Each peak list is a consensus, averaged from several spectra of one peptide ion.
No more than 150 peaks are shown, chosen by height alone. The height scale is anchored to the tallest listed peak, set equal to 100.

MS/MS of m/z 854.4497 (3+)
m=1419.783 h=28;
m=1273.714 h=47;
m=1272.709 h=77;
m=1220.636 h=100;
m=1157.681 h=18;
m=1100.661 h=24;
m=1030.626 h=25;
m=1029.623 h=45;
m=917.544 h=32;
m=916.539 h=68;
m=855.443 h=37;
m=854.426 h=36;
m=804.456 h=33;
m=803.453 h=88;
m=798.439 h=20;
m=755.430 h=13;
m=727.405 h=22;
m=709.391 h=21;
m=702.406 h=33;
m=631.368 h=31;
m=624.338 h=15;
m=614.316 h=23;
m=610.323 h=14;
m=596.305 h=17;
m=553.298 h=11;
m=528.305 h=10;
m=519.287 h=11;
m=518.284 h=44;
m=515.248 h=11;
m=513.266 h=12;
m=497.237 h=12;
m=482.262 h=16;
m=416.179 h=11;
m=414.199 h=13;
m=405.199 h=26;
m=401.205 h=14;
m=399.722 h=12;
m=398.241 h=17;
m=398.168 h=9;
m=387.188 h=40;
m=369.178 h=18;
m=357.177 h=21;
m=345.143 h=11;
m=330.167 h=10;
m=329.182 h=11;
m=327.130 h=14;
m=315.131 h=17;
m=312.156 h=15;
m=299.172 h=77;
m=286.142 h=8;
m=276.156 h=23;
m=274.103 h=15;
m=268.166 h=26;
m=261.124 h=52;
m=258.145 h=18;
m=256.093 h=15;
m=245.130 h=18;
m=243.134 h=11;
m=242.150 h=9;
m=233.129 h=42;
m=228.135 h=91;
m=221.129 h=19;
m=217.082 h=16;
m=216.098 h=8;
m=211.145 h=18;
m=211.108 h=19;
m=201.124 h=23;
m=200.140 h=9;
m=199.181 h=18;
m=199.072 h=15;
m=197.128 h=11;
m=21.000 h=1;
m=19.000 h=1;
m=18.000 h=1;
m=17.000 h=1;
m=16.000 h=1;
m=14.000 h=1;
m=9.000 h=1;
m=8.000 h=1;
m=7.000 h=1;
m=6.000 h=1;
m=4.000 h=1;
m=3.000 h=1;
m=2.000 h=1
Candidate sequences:
* VQAVDTIAAGDTFN(deam)GALITALLEEK: 99%
Mods: deamidation on N14
Monoisotopic mass: 2560.3272 Da
Matched intensity: 68%
Backbone bonds with an ion: 19 of 24
Protein: Ribokinase (rbsK, P0A9J6)
Position in protein: 245-269
Species: Escherichia coli
Residues the ladder does not order: V1-Q2, A9-T12, E24-K25
Peak annotations:
* 276.156 = y2 +EK
* 405.199 = y3 +E
* 518.284 = y4 +L
* 631.368 = y5 +L
* 702.406 = y6 +A
* 803.453 = y7 +T
* 916.539 = y8 +I
* 1029.623 = y9 +L
* 1100.661 = y10 +A
* 1157.681 = y11 +G
* 1272.709 = y12 +N(deam)
* 1419.783 = y13 +F
* 228.135 = b2 +VQ
* 299.172 = b3 +A
* 398.241 = b4 +V
* 513.266 = b5 +D
* 614.316 = b6 +T
* 727.405 = b7 +I
* 798.439 = b8 +A
* 258.145 = y2-H2O
* 387.188 = y3-H2O
* 211.108 = b2-NH3
* 596.305 = b6-H2O
* 709.391 = b7-H2O
* 200.140 = a2
* 199.072 = internal DT-H2O
* 217.082 = internal DT
* 242.150 = internal GAL
* 243.134 = internal LE
* 256.093 = internal GDT-H2O
* 274.103 = internal GDT
* 286.142 = internal AVD
* 312.156 = internal DTI-H2O
* 315.131 = internal AAGD
* 330.167 = internal DTI
* 345.143 = internal AGDT
* 357.177 = internal N(deam)GAL
* 401.205 = internal DTIA
* 414.199 = internal QAVD
* 519.287 = y4 M+1
* 804.456 = y7 M+1
* 917.544 = y8 M+1
* 1030.626 = y9 M+1
* 1273.714 = y12 M+1

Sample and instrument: Sample: Escherichia coli. Fragmentation type: HCD.